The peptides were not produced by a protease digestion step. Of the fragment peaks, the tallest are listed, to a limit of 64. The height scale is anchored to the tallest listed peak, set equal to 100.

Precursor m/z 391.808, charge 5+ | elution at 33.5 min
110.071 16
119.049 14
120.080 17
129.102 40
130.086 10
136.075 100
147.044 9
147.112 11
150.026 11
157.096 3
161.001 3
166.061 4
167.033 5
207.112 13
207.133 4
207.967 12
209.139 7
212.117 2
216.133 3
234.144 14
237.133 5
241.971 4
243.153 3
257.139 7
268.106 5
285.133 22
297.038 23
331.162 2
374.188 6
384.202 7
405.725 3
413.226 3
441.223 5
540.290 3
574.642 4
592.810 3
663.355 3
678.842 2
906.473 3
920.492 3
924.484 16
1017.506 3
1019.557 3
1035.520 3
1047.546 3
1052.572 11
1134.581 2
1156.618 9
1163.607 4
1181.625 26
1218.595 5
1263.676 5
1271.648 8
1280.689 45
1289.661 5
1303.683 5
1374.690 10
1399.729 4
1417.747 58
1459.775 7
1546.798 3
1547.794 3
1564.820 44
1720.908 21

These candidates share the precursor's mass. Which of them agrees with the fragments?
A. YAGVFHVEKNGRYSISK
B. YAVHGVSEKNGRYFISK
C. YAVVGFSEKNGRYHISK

Chosen: A (YAGVFHVEKNGRYSISK). Matched b and y fragment ions: 10 for A, 3 for B and 3 for C.

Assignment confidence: firm
Marked peaks:
| m/z | ion |
|---|---|
| 147.11 | y1 |
| 234.14 | y2 |
| 405.73 | y7(2+) |
| 924.48 | y8 |
| 1052.57 | y9 |
| 1181.63 | y10 |
| 1280.69 | y11 |
| 1417.75 | y12 |
| 1564.82 | y13 |
| 1720.91 | y15 |
| 129.10 | y1-H2O |
| 130.09 | y1-NH3 |
| 216.13 | y2-H2O |
| 906.47 | y8-H2O |
| 1163.61 | y10-H2O |
| 1399.73 | y12-H2O |
| 1546.80 | y13-H2O |
| 1547.79 | y13-NH3 |
| 207.11 | a2 |
| 157.10 | GV internal |
| 209.14 | HV-CO internal |
| 237.13 | HV internal |
| 257.14 | FH-CO internal |
| 285.13 | FH internal |
| 384.20 | VFH internal |
| 441.22 | GVFH internal |
| 110.07 | immonium H |
| 120.08 | immonium F |
| 136.08 | immonium Y |